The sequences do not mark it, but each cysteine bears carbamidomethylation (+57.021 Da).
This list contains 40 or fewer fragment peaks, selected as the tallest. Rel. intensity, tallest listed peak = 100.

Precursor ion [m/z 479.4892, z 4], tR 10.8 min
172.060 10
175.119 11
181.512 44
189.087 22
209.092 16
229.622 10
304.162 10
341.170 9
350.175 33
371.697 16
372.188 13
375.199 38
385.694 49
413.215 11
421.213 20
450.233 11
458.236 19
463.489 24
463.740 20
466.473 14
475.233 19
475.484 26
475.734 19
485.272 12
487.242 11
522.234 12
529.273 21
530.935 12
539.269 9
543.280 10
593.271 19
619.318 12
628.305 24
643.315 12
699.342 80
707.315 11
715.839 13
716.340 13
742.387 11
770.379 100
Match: NKEIESEKHLNAM[Oxidation]AER
Est. probability: 0.99
Calculated mass: 1913.9265 Da
Precursor error: +0.6 ppm
Share of listed intensity explained: 39%
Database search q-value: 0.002
Observed mass: 1913.928 Da
Stretches of unproven order: N1-E3, E5-E7, K8-L10
Peak assignments: 175.119 is y1+; 304.162 is y2+; 372.188 is b3+; 375.199 is y3+; 458.236 is y4-CH4SO+; 463.489 is precursor-CH4SO++++; 463.740 is precursor-CH4SO++++ isotope; 475.233 is precursor-NH3++++; 475.484 is precursor-NH3++++ isotope; 475.734 is precursor-NH3++++ 2nd isotope; 485.272 is b4+; 522.234 is y4+; 529.273 is y5-CH4SO+; 539.269 is b9-H2O++; 543.280 is y9++; 593.271 is y5+; 643.315 is y6-CH4SO+; 707.315 is y6+; 715.839 is y12++; 716.340 is y12++ isotope

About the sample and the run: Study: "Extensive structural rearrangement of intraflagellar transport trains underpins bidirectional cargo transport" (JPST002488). This one is from Chlamydomonas reinhardtii. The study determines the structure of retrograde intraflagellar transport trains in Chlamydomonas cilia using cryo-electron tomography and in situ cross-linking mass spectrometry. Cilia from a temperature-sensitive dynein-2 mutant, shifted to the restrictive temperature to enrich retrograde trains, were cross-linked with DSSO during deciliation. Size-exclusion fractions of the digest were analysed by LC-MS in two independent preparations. The proteins underwent trypsin digestion. Run on Orbitrap Eclipse.